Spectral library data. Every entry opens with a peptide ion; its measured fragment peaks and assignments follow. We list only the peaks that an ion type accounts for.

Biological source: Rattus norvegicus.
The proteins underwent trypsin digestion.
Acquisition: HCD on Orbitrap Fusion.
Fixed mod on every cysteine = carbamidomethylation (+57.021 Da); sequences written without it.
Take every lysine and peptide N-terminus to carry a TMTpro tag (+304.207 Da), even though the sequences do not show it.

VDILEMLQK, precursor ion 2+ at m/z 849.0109
229.119,3 <int DI>
242.150,3 <int LQ>
243.134,5 <int LE>
305.215,42 <intact tag>
342.201,3 <int DIL>
376.288,22 <a1>
404.283,30 <b1>
451.320,100 <y1>
519.310,85 <b2>
562.352,11 <y2-NH3>
579.379,29 <y2>
604.398,7 <a3>
632.394,40 <b3>
692.462,19 <y3>
717.481,4 <a4>
745.478,23 <b4>
823.502,20 <y4>
874.520,62 <b5>
934.535,3 <y5-H2O>
952.545,15 <y5>
1005.560,29 <b6>
1065.630,8 <y6>
1118.645,20 <b7>
1178.712,9 <y7>
1246.702,5 <b8>
1293.739,7 <y8>
Probability: 99%

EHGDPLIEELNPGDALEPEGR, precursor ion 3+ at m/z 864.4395
175.119,6 <y1>
183.149,11 <int PL-CO>
211.144,8 <int PL>
212.103,21 <int NP>
215.139,4 <int IE-CO>
227.103,5 <int EP>
232.141,17 <y2>
243.134,7 <int IE>
259.092,6 <int EE>
270.109,12 <int GDP>
286.162,6 <b2^2>
305.215,26 <intact tag>
325.187,13 <int LNP>
341.146,8 <int PGDA>
363.181,5 <b4-H2O^2>
372.186,100 <b4^2>
420.712,60 <b5^2>
434.257,14 <b1>
441.210,5 <y4-NH3>
458.236,45 <y4>
477.254,83 <b6^2>
520.754,10 <y10^2>
533.797,24 <b7^2>
571.316,8 <b2>
582.313,6 <int PLIEE>
583.273,4 <int PGDALE>
587.279,9 <y5>
598.318,42 <b8^2>
653.829,4 <b9-H2O^2>
662.839,20 <b9^2>
700.362,9 <y6>
743.365,60 <b4>
771.399,30 <y7>
886.427,9 <y8>
943.448,11 <y9>
953.502,12 <b6>
1022.490,5 <y10-H2O>
1040.501,59 <y10>
1137.521,4 <y11-NH3>
1154.543,12 <y11>
1209.095,7 <b20^2>
1267.630,5 <y12>
Probability: 90%

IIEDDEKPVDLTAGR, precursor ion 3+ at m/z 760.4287
158.092,7 <y1-NH3>
169.133,3 <int PV-CO>
175.119,18 <y1>
197.128,3 <int PV>
215.114,5 <y2-NH3>
232.140,7 <y2>
286.151,5 <y3-NH3>
303.177,9 <y3>
305.214,35 <intact tag>
312.155,14 <int PVD>
390.303,22 <a1>
404.225,9 <y4>
418.298,50 <b1>
499.298,4 <y5-H2O>
500.283,3 <y5-NH3>
517.309,100 <y5>
531.382,15 <b2>
562.351,3 <int EK>
615.309,4 <y6-NH3>
630.883,9 <y9^2>
632.336,8 <y6>
660.425,10 <b3>
677.380,3 <int DEK>
686.398,4 <y10-H2O^2>
695.405,18 <y10^2>
695.906,19 <y10^2 13C>
726.415,18 <b7^2>
752.918,15 <y11^2>
754.759,3 <prec-NH3^3>
775.453,10 <b4>
828.457,42 <y8>
881.990,9 <b10^2>
882.490,14 <b10^2 13C>
890.479,18 <b5>
931.493,6 <y14^2>
931.995,12 <y14^2 13C>
1019.521,8 <b6>
1053.075,4 <b14^2>
1389.810,3 <y10>
1748.896,2 <y13>
Probability: 99%